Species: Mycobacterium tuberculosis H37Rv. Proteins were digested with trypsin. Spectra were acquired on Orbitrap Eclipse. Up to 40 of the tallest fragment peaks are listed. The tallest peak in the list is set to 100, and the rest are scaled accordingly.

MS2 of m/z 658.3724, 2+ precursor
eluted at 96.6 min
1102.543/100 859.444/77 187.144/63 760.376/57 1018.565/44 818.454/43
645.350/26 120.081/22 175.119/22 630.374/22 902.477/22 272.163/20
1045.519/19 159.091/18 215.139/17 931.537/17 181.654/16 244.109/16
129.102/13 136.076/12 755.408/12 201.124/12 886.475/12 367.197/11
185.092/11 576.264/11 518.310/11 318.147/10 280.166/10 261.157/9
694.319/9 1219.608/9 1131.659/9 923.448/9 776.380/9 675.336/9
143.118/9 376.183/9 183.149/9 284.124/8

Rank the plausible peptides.
SPISISTGVLWR
Probability correct: 99%

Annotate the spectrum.
1018.565: y(9) | 818.454: y(7) | 175.119: y(1) | 630.374: y(5) | 159.091: imm(W) | 931.537: y(8) | 367.197: b(4)-H2O | 185.092: b(2) | 280.166: b(3)-H2O | 1131.659: y(10)

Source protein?
Uncharacterized protein (Rv1048c, P96353), residues 237 to 248.